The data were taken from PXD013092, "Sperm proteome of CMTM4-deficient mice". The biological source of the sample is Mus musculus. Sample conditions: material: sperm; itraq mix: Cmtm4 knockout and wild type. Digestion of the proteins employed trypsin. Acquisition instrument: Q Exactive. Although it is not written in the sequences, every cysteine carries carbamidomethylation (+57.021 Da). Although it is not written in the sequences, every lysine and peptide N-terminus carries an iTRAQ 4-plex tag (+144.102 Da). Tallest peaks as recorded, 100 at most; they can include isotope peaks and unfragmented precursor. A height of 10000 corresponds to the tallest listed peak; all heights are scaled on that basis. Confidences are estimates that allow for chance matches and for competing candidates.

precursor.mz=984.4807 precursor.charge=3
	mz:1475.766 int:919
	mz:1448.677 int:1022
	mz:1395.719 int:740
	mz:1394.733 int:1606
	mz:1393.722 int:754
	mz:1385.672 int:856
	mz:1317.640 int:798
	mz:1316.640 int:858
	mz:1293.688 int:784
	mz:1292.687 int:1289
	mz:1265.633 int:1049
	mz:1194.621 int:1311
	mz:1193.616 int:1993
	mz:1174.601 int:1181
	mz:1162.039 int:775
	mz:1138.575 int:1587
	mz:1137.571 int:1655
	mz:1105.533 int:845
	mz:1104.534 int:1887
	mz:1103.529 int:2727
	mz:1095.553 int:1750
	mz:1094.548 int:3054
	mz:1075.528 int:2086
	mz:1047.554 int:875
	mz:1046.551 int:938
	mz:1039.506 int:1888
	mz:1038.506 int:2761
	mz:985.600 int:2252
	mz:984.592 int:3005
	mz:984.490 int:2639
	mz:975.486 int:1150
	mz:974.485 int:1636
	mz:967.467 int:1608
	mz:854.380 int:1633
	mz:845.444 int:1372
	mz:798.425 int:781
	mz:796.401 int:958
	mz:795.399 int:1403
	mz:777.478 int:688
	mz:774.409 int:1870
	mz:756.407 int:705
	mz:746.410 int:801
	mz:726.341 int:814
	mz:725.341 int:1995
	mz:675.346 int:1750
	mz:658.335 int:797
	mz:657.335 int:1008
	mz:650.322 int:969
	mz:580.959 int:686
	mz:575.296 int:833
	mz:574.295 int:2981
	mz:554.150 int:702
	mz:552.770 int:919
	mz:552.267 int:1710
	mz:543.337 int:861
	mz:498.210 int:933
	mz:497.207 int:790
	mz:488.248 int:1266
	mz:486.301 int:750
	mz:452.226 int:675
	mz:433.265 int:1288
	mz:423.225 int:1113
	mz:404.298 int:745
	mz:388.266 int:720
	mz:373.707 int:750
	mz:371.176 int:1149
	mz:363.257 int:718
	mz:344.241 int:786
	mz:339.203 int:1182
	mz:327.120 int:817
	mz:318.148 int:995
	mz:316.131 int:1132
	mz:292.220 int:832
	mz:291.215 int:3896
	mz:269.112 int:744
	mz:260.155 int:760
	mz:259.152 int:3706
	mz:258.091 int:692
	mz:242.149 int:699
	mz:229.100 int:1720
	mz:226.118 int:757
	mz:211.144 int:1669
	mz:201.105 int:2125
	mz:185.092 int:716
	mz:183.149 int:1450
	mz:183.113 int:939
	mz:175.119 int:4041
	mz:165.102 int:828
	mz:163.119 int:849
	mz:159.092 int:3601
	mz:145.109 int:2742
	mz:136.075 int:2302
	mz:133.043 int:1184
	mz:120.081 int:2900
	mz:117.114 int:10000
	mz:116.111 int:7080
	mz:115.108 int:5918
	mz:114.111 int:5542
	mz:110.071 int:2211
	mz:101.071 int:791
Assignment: RLECAAEEVNCPLQVALECLYNR (99%)
Chemical formula: C121[13C]3H203N36[15N]O40S3 | Theoretical neutral mass: 2950.4221 Da | Intensity explained: 49% | Bonds covered: 15 of 22 | Species: Mus musculus | Observed mass: 2950.420 Da | Stretches of unproven order: R1-E3, C4-A5, V9-N10, P12-L13, C19-L20, Y21-N22
Fragment ions: 117.114 [tag reporter]; 116.111 [tag reporter]; 115.108 [tag reporter]; 114.111 [tag reporter]; 175.119 [y1]; 1038.506 [y8]; 145.109 [cleaved tag]; 1103.529 [b8]; 136.075 [imm. Y]; 1075.528 [a8]; 725.341 [y5]; 1039.506 [y8+i]; 1104.534 [b8+i]; 774.409 [b5]; 552.267 [b8^2]; 1137.571 [y9]; 974.485 [b7]; 854.380 [y6]; 967.467 [y7]; 1138.575 [y9+i]; 845.444 [b6]; 133.043 [imm. C(cam)]; 339.203 [int(PLQ)]; 975.486 [b7+i]; 371.176 [int(CPL)]; 423.225 [b6^2]; 1265.633 [y10]; 552.770 [b8^2+i]; 1475.766 [y12]; 543.337 [b3]; 1316.640 [b10]; 1105.533 [b8+2i]; 726.341 [y5+i]; 746.410 [a5]; 1317.640 [b10+i]; 101.071 [imm. Q]; 452.226 [y3]